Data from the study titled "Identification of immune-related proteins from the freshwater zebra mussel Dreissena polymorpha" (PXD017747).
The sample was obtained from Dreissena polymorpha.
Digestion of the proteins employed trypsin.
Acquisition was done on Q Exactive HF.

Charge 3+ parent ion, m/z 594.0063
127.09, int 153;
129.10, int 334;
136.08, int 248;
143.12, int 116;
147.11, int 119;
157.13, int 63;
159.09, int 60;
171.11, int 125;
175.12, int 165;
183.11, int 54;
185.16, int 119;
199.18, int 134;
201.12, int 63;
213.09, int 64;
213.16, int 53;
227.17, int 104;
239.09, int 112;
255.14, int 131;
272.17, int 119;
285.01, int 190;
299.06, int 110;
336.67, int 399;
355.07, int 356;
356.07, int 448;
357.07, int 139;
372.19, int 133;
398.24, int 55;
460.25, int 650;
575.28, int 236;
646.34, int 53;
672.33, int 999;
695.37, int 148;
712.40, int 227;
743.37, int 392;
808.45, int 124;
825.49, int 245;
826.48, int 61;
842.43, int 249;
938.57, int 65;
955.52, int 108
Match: VAAEK[Carbamyl]GIILVAPDTSPR
ID confidence: 85%
Competing matches: none close
Formula: C78H134N22O25 | Theoretical neutral mass: 1778.9890 Da | Organism: Dreissena polymorpha
Identified fragments: 143.12 a2+, 171.11 b2+, 175.12 y1+, 185.16 int. LV-CO, 199.18 int. II-CO, 213.09 int. PD, 213.16 int. LV, 227.17 int. II, 255.14 y2-NH3+, 272.17 y2+, 336.67 y6++, 372.19 y7++, 460.25 y4+, 575.28 y5+, 672.33 y6+, 695.37 b7-NH3+, 712.40 b7+, 743.37 y7+, 808.45 b8-NH3+, 825.49 b8+, 842.43 y8+, 938.57 b9+, 955.52 y9+